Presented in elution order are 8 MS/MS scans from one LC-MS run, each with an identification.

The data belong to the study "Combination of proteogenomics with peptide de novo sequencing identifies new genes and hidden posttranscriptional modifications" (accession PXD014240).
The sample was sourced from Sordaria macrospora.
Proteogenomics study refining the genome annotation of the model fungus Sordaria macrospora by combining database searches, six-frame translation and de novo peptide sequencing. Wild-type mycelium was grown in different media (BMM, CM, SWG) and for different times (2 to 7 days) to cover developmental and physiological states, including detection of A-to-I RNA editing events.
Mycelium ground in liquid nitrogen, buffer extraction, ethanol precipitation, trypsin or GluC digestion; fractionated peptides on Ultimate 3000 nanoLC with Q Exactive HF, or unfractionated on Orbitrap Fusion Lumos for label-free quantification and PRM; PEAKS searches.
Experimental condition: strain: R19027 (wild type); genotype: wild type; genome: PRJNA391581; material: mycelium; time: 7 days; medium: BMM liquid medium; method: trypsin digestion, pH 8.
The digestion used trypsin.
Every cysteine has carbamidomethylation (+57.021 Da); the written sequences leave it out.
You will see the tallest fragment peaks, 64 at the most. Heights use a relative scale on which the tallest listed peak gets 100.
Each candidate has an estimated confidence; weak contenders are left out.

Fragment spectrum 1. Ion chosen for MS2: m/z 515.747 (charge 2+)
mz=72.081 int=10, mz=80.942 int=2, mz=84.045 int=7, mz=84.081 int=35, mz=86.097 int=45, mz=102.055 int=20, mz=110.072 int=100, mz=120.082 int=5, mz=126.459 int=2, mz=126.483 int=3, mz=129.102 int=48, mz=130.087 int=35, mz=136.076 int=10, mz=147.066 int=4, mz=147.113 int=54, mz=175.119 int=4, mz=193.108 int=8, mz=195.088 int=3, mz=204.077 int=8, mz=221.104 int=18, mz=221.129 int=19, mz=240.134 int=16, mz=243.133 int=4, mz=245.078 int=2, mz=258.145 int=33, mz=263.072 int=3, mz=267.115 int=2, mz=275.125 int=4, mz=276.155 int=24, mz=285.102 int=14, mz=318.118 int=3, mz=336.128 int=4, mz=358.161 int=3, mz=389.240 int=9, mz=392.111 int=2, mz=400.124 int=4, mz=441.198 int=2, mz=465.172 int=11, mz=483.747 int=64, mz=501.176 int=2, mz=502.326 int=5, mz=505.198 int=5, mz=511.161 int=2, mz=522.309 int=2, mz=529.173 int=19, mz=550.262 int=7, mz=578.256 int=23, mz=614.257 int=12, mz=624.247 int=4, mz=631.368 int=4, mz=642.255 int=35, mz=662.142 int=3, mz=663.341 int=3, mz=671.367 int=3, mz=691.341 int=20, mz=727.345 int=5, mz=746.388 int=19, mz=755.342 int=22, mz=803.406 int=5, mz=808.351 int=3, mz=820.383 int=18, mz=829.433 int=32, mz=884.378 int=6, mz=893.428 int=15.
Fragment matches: 147.113 -> y1, 276.155 -> y2, 389.240 -> y3, 502.326 -> y4, 631.368 -> y5, 746.388 -> y6, 893.428 -> y7, 285.102 -> b2, 400.124 -> b3, 529.173 -> b4, 642.255 -> b5, 755.342 -> b6, 884.378 -> b7, 129.102 -> y1-18, 130.087 -> y1-17, 258.145 -> y2-18, 829.433 -> y7-64, 221.104 -> b2-64, 336.128 -> b3-64, 465.172 -> b4-64, 511.161 -> b4-18, 578.256 -> b5-64, 624.247 -> b5-18, 691.341 -> b6-64, 820.383 -> b7-64, 501.176 -> a4, 614.257 -> a5, 727.345 -> a6, 483.747 -> precursor-64(2+), 243.133 -> int(EL), 245.078 -> int(DE), 263.072 -> int(M[+15.9949]D), 358.161 -> int(DEL), 392.111 -> int(M[+15.9949]DE), 505.198 -> int(M[+15.9949]DEL), 84.045 -> Imm-E-18, 84.081 -> Imm-K-17, 86.097 -> Imm-L/I, 102.055 -> Imm-E, 110.072 -> Imm-H
Top hit: HM[+15.9949]DELLEK (prob. 99%)
Theoretical neutral mass: 1029.4801 Da

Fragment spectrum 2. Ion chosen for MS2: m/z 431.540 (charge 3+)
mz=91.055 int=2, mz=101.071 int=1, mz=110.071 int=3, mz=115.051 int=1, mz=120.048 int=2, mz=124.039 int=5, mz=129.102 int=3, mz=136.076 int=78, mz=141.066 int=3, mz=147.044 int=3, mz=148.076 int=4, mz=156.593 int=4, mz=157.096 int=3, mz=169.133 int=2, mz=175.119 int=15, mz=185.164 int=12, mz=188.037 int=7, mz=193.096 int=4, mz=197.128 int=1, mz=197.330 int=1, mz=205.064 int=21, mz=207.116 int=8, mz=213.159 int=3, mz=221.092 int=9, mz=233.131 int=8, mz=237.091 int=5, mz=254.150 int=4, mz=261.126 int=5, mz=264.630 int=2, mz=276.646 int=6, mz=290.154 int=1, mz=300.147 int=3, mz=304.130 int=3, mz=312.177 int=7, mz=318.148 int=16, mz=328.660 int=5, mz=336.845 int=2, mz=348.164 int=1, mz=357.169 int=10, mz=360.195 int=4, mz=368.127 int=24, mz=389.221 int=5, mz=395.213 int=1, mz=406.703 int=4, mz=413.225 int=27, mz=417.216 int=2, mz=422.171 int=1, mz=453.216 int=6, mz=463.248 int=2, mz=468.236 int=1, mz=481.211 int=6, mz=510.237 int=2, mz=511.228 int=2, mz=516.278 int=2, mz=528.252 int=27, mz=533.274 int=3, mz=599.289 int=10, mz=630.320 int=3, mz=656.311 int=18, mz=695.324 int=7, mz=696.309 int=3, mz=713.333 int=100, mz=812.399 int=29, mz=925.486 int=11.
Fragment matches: 175.119 -> y1, 312.177 -> y2, 156.593 -> y2(2+), 413.225 -> y3, 207.116 -> y3(2+), 528.252 -> y4, 264.630 -> y4(2+), 599.289 -> y5, 300.147 -> y5(2+), 656.311 -> y6, 328.660 -> y6(2+), 713.333 -> y7, 357.169 -> y7(2+), 812.399 -> y8, 406.703 -> y8(2+), 925.486 -> y9, 463.248 -> y9(2+), 221.092 -> b2, 368.127 -> b3, 481.211 -> b4, 395.213 -> y3-18, 510.237 -> y4-18, 511.228 -> y4-17, 695.324 -> y7-18, 696.309 -> y7-17, 348.164 -> y7-18(2+), 304.130 -> b3-64, 417.216 -> b4-64, 516.278 -> b5-64, 630.320 -> b7-64, 193.096 -> a2, 453.216 -> a4, 115.051 -> int(GG), 129.102 -> int(VG-28), 157.096 -> int(VG), 185.164 -> int(LV-28), 205.064 -> int(GM[+15.9949]), 213.159 -> int(LV), 233.131 -> int(M[+15.9949]L-28), 261.126 -> int(M[+15.9949]L), 318.148 -> int(GM[+15.9949]L), 360.195 -> int(M[+15.9949]LV), 110.071 -> Imm-H, 136.076 -> Imm-Y
Top hit: YGM[+15.9949]LVGGADTHR (prob. 99%)
Theoretical neutral mass: 1291.5979 Da

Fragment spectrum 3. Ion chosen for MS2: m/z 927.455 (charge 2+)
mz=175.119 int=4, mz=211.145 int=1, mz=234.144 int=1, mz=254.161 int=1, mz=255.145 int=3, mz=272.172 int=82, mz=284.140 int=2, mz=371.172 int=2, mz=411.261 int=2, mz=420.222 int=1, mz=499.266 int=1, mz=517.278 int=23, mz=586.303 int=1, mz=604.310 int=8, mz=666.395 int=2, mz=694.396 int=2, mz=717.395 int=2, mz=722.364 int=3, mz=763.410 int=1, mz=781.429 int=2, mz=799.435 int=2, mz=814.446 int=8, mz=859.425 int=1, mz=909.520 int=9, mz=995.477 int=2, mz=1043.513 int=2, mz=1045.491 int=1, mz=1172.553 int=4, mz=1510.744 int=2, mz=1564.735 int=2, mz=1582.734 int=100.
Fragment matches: 175.119 -> y1, 272.172 -> y2, 859.425 -> y8, 1045.491 -> y10, 722.364 -> y13(2+), 995.477 -> b9, 1582.734 -> b15, 254.161 -> y2-18, 255.145 -> y2-17, 1564.735 -> b15-18
Top hit: [-17.0265]-QAIDELRGEGVTQSDPR (prob. 90%)
Theoretical neutral mass: 1852.8915 Da

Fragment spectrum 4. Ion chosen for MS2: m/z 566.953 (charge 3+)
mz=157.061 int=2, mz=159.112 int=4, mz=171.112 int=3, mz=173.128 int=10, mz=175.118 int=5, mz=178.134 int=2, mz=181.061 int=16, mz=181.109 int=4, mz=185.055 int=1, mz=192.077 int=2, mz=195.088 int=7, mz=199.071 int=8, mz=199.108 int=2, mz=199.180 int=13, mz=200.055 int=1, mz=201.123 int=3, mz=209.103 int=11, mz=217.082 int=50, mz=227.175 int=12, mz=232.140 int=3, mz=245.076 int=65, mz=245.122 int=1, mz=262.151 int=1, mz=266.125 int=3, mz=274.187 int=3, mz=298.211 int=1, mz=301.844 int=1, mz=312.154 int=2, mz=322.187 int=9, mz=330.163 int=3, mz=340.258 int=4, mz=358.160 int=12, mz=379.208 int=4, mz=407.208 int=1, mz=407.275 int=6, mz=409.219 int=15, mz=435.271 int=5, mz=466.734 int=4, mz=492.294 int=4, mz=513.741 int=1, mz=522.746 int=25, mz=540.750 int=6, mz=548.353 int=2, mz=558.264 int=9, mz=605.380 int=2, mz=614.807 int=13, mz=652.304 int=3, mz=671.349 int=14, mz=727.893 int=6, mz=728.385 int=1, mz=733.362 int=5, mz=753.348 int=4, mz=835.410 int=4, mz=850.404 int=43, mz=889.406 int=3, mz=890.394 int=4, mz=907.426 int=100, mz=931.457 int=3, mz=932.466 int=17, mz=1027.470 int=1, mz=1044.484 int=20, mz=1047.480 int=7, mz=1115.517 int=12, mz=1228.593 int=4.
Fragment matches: 175.118 -> y1, 262.151 -> y2, 409.219 -> y3, 652.304 -> y5, 753.348 -> y6, 850.404 -> y7, 907.426 -> y8, 1044.484 -> y9, 522.746 -> y9(2+), 1115.517 -> y10, 558.264 -> y10(2+), 614.807 -> y11(2+), 671.349 -> y12(2+), 727.893 -> y13(2+), 245.076 -> b2, 358.160 -> b3, 245.122 -> y2-17, 890.394 -> y8-17, 513.741 -> y9-18(2+), 217.082 -> a2, 330.163 -> a3, 171.112 -> int(PT-28), 181.109 -> int(AH-28), 195.088 -> int(HG), 199.108 -> int(PT), 199.180 -> int(II-28), 209.103 -> int(AH), 227.175 -> int(II), 266.125 -> int(AHG), 298.211 -> int(ILA), 322.187 -> int(LAH), 340.258 -> int(IIL), 379.208 -> int(LAHG), 435.271 -> int(ILAH)
Top hit: DEIILAHGPTQDFSR (prob. 99%)
Theoretical neutral mass: 1697.8373 Da

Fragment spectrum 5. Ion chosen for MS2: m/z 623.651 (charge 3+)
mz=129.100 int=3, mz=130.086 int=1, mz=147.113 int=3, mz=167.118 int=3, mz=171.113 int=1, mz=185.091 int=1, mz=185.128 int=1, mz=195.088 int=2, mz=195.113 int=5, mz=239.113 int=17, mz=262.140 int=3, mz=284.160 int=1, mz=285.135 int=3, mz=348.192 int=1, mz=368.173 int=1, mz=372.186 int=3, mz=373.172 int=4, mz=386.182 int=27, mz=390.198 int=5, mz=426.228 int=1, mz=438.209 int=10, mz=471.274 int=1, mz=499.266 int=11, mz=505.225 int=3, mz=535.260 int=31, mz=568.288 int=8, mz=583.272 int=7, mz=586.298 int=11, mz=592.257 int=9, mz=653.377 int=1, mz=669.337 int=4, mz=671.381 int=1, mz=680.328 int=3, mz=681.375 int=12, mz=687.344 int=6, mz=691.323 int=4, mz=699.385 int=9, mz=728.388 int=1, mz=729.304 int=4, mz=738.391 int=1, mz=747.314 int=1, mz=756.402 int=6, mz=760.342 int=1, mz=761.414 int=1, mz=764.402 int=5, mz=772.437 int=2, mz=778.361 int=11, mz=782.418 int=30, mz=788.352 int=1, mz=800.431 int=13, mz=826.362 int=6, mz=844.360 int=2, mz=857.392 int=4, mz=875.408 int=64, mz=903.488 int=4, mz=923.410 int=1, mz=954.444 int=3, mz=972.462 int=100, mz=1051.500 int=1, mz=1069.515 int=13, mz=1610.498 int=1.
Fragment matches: 147.113 -> y1, 262.140 -> y2, 390.198 -> y3, 505.225 -> y4, 592.257 -> y5, 691.323 -> y6, 778.361 -> y7, 875.408 -> y8, 438.209 -> y8(2+), 972.462 -> y9, 1069.515 -> y10, 535.260 -> y10(2+), 239.113 -> b2, 386.182 -> b3, 499.266 -> b4, 586.298 -> b5, 699.385 -> b6, 800.431 -> b7, 129.100 -> y1-18, 130.086 -> y1-17, 372.186 -> y3-18, 373.172 -> y3-17, 760.342 -> y7-18, 857.392 -> y8-18, 954.444 -> y9-18, 1051.500 -> y10-18, 368.173 -> b3-18, 568.288 -> b5-18, 681.375 -> b6-18, 782.418 -> b7-18, 471.274 -> a4, 772.437 -> a7, 167.118 -> int(PP-28), 185.091 -> int(PS), 195.113 -> int(PP), 284.160 -> int(PSV), 285.135 -> int(HF), 348.192 -> int(FIS), 583.272 -> int(PPSVSD)
Top hit: THFISLTPPPSVSDQDK (prob. 99%)
Theoretical neutral mass: 1867.9316 Da

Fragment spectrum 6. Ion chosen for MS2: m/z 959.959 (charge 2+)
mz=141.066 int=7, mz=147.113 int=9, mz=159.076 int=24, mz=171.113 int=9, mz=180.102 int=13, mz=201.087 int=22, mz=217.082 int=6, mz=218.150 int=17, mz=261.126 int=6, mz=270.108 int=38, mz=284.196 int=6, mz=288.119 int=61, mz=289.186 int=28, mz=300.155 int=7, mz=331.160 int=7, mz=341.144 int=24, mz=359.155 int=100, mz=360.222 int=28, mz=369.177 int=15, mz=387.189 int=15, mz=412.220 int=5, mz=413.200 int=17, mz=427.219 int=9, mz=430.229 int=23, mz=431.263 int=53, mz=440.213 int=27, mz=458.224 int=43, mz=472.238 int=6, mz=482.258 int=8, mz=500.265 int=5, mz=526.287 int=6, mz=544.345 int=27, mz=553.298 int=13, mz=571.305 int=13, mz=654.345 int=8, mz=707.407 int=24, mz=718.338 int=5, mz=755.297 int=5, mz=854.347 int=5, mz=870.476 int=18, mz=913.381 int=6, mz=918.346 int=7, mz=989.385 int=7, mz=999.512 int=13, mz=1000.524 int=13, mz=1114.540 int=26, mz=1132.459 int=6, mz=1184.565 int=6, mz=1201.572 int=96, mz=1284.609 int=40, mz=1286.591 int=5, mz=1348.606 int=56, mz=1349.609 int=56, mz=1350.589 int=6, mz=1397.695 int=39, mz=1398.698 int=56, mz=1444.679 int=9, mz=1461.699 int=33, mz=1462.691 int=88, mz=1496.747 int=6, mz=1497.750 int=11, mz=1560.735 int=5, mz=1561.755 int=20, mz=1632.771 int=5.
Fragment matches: 147.113 -> y1, 218.150 -> y2, 289.186 -> y3, 360.222 -> y4, 431.263 -> y5, 544.345 -> y6, 707.407 -> y7, 870.476 -> y8, 999.512 -> y9, 500.265 -> y9(2+), 1114.540 -> y10, 1201.572 -> y11, 1348.606 -> y12, 1461.699 -> y13, 159.076 -> b2, 288.119 -> b3, 359.155 -> b4, 458.224 -> b5, 571.305 -> b6, 718.338 -> b7, 1284.609 -> y12-64, 1397.695 -> y13-64, 141.066 -> b2-18, 270.108 -> b3-18, 341.144 -> b4-18, 440.213 -> b5-18, 553.298 -> b6-18, 654.345 -> b7-64, 331.160 -> a4, 430.229 -> a5, 171.113 -> int(AV), 201.087 -> int(EA), 217.082 -> int(SE), 261.126 -> int(LM[+15.9949]), 284.196 -> int(AVL), 300.155 -> int(EAV), 387.189 -> int(SEAV), 1000.524 -> y9 M+1, 1349.609 -> y12 M+1, 1398.698 -> y13-64 M+1
Top hit: ASEAVLM[+15.9949]SDEYYIAAAAK (prob. 99%)
Theoretical neutral mass: 1917.9030 Da

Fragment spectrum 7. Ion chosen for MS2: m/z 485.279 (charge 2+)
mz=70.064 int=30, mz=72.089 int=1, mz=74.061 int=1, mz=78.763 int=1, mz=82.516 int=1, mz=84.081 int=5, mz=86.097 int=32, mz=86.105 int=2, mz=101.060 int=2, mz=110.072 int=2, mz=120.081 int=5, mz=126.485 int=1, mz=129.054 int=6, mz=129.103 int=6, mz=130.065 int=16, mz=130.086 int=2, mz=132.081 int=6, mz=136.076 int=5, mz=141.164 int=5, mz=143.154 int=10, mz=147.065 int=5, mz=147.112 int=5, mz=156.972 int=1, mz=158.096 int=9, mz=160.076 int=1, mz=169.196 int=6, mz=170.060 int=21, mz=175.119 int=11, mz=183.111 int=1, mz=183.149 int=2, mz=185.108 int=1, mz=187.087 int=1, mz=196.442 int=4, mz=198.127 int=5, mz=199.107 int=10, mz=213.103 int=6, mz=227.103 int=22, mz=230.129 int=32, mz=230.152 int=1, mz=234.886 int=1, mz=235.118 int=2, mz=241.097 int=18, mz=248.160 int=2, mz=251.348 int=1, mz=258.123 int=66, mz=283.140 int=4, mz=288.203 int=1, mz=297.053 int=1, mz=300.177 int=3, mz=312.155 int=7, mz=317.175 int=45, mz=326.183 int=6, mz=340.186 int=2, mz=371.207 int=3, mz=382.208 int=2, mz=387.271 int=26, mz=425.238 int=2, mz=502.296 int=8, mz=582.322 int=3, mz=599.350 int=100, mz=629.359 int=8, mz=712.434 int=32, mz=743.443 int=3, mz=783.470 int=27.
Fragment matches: 175.119 -> y1, 288.203 -> y2, 387.271 -> y3, 502.296 -> y4, 599.350 -> y5, 300.177 -> y5(2+), 371.207 -> b3, 582.322 -> y5-17, 283.140 -> b5-18(2+), 312.155 -> int(VDP), 425.238 -> int(PDVL), 70.064 -> Imm-P, 86.097 -> Imm-L/I
Top hit: RVDPDVLR (prob. 98%)
Theoretical neutral mass: 968.5403 Da

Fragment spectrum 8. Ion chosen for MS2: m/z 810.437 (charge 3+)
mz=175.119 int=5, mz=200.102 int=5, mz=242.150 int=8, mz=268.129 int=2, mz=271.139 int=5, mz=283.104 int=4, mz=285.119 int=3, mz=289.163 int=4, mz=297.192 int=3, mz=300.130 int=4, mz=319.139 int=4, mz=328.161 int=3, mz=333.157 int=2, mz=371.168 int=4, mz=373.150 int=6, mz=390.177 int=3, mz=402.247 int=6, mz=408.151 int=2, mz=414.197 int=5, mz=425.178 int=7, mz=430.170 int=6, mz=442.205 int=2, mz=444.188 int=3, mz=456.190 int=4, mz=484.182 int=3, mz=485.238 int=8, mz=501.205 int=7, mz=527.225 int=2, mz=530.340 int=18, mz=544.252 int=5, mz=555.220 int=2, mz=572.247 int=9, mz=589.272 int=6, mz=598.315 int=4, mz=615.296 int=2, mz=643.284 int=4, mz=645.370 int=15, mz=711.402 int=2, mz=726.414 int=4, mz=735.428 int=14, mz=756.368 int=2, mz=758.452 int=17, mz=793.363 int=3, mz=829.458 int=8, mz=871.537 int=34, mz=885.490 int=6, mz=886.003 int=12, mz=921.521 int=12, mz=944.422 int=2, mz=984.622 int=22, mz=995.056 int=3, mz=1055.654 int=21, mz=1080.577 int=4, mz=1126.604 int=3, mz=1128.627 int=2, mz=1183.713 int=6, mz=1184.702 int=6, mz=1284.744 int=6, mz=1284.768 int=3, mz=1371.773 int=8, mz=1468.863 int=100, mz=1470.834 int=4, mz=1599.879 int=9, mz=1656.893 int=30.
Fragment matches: 175.119 -> y1, 289.163 -> y2, 402.247 -> y3, 530.340 -> y4, 645.370 -> y5, 758.452 -> y6, 871.537 -> y7, 984.622 -> y8, 1055.654 -> y9, 1183.713 -> y10, 1284.768 -> y11, 1371.773 -> y12, 1468.863 -> y13, 1599.879 -> y14, 1656.893 -> y15, 885.490 -> y16(2+), 271.139 -> b3, 328.161 -> b4, 442.205 -> b5, 589.272 -> b6, 726.414 -> y13-17(2+), 425.178 -> b5-17, 572.247 -> b6-17, 643.284 -> b7-17, 756.368 -> b8-17, 944.422 -> b10-17, 200.102 -> int(AQ), 242.150 -> int(ALG), 300.130 -> int(QGN), 319.139 -> int(GNF), 333.157 -> int(NFA), 371.168 -> int(AQGN), 390.177 -> int(GNFA), 414.197 -> int(PSTQ), 485.238 -> int(PSTQA), 598.315 -> int(PSTQAI)
Top hit: AAQGNFALGMPSTQAILLDKLNR (prob. 99%)
Theoretical neutral mass: 2428.2897 Da